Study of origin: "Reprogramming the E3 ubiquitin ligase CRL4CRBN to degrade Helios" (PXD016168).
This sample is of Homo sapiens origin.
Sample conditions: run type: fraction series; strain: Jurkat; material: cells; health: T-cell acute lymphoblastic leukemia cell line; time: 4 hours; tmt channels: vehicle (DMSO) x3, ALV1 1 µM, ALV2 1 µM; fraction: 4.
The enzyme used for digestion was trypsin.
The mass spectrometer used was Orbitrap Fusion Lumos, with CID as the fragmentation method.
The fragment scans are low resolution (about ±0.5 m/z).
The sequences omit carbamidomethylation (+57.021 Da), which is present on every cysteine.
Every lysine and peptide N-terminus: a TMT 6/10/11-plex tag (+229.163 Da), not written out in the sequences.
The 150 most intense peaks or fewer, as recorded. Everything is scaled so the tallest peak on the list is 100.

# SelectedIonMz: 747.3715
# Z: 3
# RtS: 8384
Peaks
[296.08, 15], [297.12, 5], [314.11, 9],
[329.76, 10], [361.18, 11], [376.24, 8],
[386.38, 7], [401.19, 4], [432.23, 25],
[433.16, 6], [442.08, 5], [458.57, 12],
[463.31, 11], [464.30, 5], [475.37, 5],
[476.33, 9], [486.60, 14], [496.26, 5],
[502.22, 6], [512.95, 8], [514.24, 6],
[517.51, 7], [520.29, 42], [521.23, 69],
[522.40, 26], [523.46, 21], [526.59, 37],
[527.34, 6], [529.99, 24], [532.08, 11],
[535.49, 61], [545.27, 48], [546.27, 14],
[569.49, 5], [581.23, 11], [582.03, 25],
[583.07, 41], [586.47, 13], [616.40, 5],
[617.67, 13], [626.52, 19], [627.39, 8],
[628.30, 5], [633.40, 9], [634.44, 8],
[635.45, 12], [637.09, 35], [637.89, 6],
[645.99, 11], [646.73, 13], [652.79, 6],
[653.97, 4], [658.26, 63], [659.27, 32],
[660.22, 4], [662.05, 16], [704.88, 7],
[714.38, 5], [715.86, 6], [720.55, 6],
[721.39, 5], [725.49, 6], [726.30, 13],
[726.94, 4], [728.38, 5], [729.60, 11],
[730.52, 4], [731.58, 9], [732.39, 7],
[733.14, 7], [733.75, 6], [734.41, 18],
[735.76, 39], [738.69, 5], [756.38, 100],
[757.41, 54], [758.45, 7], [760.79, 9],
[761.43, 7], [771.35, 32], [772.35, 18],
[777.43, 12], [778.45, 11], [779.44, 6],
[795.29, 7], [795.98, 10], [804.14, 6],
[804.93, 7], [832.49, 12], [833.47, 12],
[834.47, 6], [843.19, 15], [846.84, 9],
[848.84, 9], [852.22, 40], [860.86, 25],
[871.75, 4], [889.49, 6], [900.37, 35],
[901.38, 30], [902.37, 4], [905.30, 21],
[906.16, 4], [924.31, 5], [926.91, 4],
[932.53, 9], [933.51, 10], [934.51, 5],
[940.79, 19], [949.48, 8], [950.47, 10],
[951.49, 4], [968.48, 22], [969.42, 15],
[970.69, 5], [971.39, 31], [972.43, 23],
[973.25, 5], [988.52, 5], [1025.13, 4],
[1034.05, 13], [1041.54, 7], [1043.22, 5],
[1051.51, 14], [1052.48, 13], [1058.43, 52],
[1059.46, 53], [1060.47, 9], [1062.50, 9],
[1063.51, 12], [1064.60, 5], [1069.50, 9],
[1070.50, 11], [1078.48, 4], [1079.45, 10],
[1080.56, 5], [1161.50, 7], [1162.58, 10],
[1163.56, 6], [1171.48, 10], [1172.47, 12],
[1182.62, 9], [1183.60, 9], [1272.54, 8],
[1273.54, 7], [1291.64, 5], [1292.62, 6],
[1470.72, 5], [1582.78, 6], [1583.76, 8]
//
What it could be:
  SDLPNPDTLSAELHCWR - very high
Chemical formula: C94[13C]4H151N26[15N]O31S; Calculated monoisotopic mass: 2239.0895 Da; Precursor error: +1.4 ppm; Matched intensity: 49%; Backbone bonds with an ion: 12 of 16; Stretches of unproven order: S1-D2, P4-N5, P6-D7, W16-R17
Peaks accounted for: y4(2+) at 329.76, y2 at 361.18, b2 at 432.23, b2+i at 433.16, y3 at 521.23, y3+i at 522.40, y8(2+) at 529.99, b8(2+) at 535.49, b3 at 545.27, b3+i at 546.27, b9-H2O(2+) at 583.07, y9(2+) at 586.47, b10-H2O(2+) at 626.52, b10(2+) at 635.45, y10(2+) at 637.09, y4 at 658.26, y4+i at 659.27, b11-H2O(2+) at 662.05, b12-H2O(2+) at 726.30, b12(2+) at 735.76, b5 at 756.38, b5+i at 757.41, y5 at 771.35, y5+i at 772.35, y14(2+) at 848.84, y6 at 900.37, b7-H2O at 950.47, b7 at 968.48, b7+i at 969.42, y7 at 971.39, y7+i at 972.43, b8-H2O at 1051.51, y8 at 1058.43, b8 at 1069.50, y9 at 1171.48, b9 at 1182.62, y10 at 1272.54, y10+i at 1273.54, b13 at 1582.78, b13+i at 1583.76